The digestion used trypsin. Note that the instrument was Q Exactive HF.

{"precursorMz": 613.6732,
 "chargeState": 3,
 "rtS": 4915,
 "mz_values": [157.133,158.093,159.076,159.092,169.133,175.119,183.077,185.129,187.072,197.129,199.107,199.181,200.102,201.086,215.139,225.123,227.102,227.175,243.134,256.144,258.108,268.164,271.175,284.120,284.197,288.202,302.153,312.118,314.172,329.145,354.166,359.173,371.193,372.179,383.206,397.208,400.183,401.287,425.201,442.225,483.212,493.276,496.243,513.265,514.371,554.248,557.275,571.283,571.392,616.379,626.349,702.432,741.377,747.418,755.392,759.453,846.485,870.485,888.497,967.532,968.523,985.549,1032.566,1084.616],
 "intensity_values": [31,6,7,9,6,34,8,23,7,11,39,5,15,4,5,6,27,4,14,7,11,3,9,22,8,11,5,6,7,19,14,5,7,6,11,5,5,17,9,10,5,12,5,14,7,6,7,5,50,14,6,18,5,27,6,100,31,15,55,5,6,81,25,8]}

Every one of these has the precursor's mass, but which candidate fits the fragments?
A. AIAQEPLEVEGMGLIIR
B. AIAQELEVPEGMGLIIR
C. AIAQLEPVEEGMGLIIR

B

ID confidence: very strong
Peak annotations: {"y7": 759.453, "y9": 985.549, "y8": 888.497, "y5": 571.392, "internal-PE-CO": 199.107, "y1": 175.119, "a2": 157.133, "internal-PE": 227.102, "b2": 185.129, "internal-AQE": 329.145, "y6": 702.432, "y3": 401.287, "internal-AQ": 200.102, "y8-H2O": 870.485, "internal-EL": 243.134, "internal-ELE-H2O": 354.166, "b5": 513.265, "y9++": 493.276, "internal-QE": 258.108, "internal-VP": 197.129, "y2": 288.202, "y2-NH3": 271.175, "internal-GLI": 284.197, "y10": 1084.616, "internal-QEL": 371.193, "internal-EG": 187.072, "y4": 514.371, "internal-EG-CO": 159.076, "internal-ELE": 372.179, "y1-NH3": 158.093, "internal-VP-CO": 169.133, "internal-EL-H2O": 225.123, "b7": 755.392, "y9-NH3": 968.523, "b6": 626.349, "b5-NH3": 496.243, "internal-MGL": 302.153, "y9-H2O": 967.532, "internal-LI-CO": 199.181, "internal-GMGL": 359.173, "internal-EL-CO": 215.139, "internal-LI": 227.175}